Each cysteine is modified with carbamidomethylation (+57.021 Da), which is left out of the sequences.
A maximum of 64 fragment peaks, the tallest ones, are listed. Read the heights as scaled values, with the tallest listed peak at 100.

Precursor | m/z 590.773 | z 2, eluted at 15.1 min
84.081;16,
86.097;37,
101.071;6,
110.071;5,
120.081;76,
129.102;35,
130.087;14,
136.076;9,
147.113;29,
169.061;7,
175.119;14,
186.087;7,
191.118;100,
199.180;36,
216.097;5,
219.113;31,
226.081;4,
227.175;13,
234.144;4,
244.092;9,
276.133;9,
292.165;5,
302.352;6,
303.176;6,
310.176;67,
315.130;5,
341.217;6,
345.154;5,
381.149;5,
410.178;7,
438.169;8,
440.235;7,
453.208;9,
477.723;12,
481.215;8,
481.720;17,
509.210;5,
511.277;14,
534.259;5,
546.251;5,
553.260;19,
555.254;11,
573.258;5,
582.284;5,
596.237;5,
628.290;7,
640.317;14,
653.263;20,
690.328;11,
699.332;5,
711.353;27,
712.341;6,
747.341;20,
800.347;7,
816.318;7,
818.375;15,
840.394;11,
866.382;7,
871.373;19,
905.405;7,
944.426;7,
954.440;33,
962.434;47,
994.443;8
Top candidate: AFGSAGHAGDYK [very strong]
Modified residues: none; Elemental formula: C52H73N15O17; Bonds covered: 10 of 11; Species: Giardia duodenalis; Measured neutral mass: 1179.531 Da; Stretches of unproven order: G9-D10
Explained peaks: 84.08 Imm-K-NH3 | 110.07 Imm-H | 120.08 Imm-F | 129.10 y1-H2O | 130.09 y1-NH3 | 136.08 Imm-Y | 147.11 y1 | 191.12 a2 | 216.10 internal GSA | 219.11 b2 | 244.09 internal AGD | 276.13 b3 | 292.17 y2-H2O | 310.18 y2 | 345.15 b4-H2O | 381.15 internal HAGD | 453.21 y9^2 | 481.72 y10^2 | 546.25 y11-H2O^2 | 553.26 y5 | 555.25 y11^2 | 628.29 b7 | 690.33 y6 | 699.33 b8 | 747.34 y7 | 818.38 y8 | 871.37 b10 | 905.41 y9 | 944.43 y10-H2O | 962.43 y10
Probable second peptide in the scan: LLNEAEAHQR, 2+, precursor 590.81. Ions: 175.12 y1 | 227.18 b2 | 303.18 y2 | 341.22 b3 | 440.24 y3 | 511.28 y4 | 640.32 y5 | 711.35 y6 | 840.39 y7 | 954.44 y8

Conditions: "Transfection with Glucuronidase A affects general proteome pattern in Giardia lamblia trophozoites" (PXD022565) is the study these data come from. The sample was prepared from Giardia duodenalis assemblage B. Recorded for this sample: strain: WBC6; material: trophozoites; genotype: wild type (untransfected); medium: modified TYI-S-33. Proteins were subjected to digestion with trypsin. Instrument: Q Exactive HF; fragmentation: HCD.